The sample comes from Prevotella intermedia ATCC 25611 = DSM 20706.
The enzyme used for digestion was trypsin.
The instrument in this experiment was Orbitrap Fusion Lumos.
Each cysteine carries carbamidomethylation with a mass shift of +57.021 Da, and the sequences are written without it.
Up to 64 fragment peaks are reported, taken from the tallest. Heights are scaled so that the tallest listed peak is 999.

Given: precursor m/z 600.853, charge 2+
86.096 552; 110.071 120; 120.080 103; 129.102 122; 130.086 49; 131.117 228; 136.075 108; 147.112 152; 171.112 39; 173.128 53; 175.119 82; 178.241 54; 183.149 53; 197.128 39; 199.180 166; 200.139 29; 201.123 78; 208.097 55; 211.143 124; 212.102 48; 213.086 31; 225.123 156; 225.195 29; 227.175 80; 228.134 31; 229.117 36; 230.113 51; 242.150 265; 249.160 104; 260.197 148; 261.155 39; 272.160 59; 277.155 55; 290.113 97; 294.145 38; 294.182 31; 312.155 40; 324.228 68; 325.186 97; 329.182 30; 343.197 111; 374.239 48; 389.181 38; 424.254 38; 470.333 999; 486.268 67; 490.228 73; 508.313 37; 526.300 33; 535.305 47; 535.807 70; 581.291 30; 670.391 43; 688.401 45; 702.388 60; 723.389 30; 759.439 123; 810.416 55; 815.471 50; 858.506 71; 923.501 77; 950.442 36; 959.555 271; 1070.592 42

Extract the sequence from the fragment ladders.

A neutral mass of 1199.691 Da follows from the precursor at m/z 600.853 with charge 2+.

In the y series, reading runs from the C-terminus and begins at water plus a proton (19.018):
y1 147.112: +128.094 = K
y2 260.197: +113.085 = L/I
y4 470.333: +210.136 = perhaps L/I + P (order unknown)
y(n) 688.401: +218.068 = perhaps A + M(+15.99), or M + S (order unknown)
y(n) 759.439: +71.038 = A
y(n) 858.506: +99.067 = V
y(n) 959.555: +101.049 = T
MH+ - last y ion: 241.14 = perhaps L/I + Q (order unknown)

b ions in order from the N-terminus, measured from a proton (1.007):
b2 242.150: +241.143 = perhaps L/I + Q (order unknown)
b3 343.197: +101.047 = T

These singly charged ions give only part of the sequence: <gap 241.143>TVA<gap 218.068><gap 210.136>LK. L is written for L/I.

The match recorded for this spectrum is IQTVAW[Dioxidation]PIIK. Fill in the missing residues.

241.143 = IQ (calculated 241.143)
218.068 = W[Dioxidation] (calculated 218.069)
210.136 = PI (calculated 210.137)
Peptide mass: 1199.691 Da (calculated).

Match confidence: 90%
Peak identities:
470.333	y4
86.096	imm. L/I
959.555	y8
242.150	b2
199.180	internal II-CO
225.123	b2-NH3
147.112	y1
260.197	y2
211.143	internal PI
759.439	y6
129.102	y1-H2O
343.197	b3
290.113	internal AW[Dioxidation]
325.186	b3-H2O
227.175	internal II
201.123	internal TV
923.501	b8-H2O
490.228	internal TVAW[Dioxidation]
858.506	y7
324.228	internal PII
272.160	internal TVA
810.416	b7-H2O
183.149	internal PI-CO
173.128	internal TV-CO
230.113	internal QT
130.086	y1-NH3
212.102	internal QT-H2O
535.305	y9-H2O++
688.401	y5
1070.592	y9-NH3
171.112	internal VA
424.254	b4-H2O
389.181	internal VAW[Dioxidation]
329.182	internal QTV